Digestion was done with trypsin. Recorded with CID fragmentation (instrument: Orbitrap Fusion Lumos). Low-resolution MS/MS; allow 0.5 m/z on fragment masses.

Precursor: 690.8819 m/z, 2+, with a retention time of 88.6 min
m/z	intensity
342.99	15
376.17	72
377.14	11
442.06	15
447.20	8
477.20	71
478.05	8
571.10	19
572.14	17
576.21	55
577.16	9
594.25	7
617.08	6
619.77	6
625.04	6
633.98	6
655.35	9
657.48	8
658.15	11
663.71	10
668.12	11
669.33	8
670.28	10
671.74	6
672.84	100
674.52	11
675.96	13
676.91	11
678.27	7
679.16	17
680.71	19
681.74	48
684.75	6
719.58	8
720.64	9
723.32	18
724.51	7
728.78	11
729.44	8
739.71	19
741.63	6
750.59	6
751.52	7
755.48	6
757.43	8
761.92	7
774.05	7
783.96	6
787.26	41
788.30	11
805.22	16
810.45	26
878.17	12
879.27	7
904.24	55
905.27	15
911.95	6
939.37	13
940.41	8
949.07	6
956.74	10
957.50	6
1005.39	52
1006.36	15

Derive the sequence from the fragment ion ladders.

Since the precursor at m/z 690.8819 has charge 2+, its neutral mass is 1379.749 Da.

y ladder, starting at 19.018 for water plus a proton, read from the C-terminus:
y1 376.17: +357.15 = K(+229.16)
y2 477.20: +101.03 = T
y3 576.21: +99.01 = V
y4 723.32: +147.11 = F
y5 810.45: +87.13 = S
y6 939.37: +128.92 = E
Step from the final y ion to the whole peptide (MH+): 441.39 = residues left unassigned

Beginning at a proton (1.007), read the b ions from the N-terminus:
b ion 342.99: +341.98 = possibly R + W (order not shown)
b ion 442.06: +99.07 = V
b ion 571.10: +129.04 = E
b ion 658.15: +87.05 = S
b ion 805.22: +147.07 = F
b ion 904.24: +99.02 = V
b ion 1005.39: +101.15 = T
Going from the last b ion to the whole peptide (MH+ minus water): 357.36 = K(+229.16)

What the steps support is {341.98}VESFVTK[+229.1629]; they leave the rest open.

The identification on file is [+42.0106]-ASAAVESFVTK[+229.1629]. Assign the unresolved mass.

341.98: [+42.0106]-ASAA, 342.154 by calculation
Peptide mass: 1379.750 Da (calculated).

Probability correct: 0.99
Identified fragments:
b4 342.99
y1 376.17
y1 M+1 377.14
b5 442.06
y2 477.20
y2 M+1 478.05
b6 571.10
y3 576.21
y3 M+1 577.16
b7 658.15
p-H2O(2+) 681.74
y4 723.32
y4 M+1 724.51
b8-H2O 787.26
b8-H2O M+1 788.30
b8 805.22
y5 810.45
b9 904.24
b9 M+1 905.27
y6 939.37
y6 M+1 940.41
b10 1005.39
b10 M+1 1006.36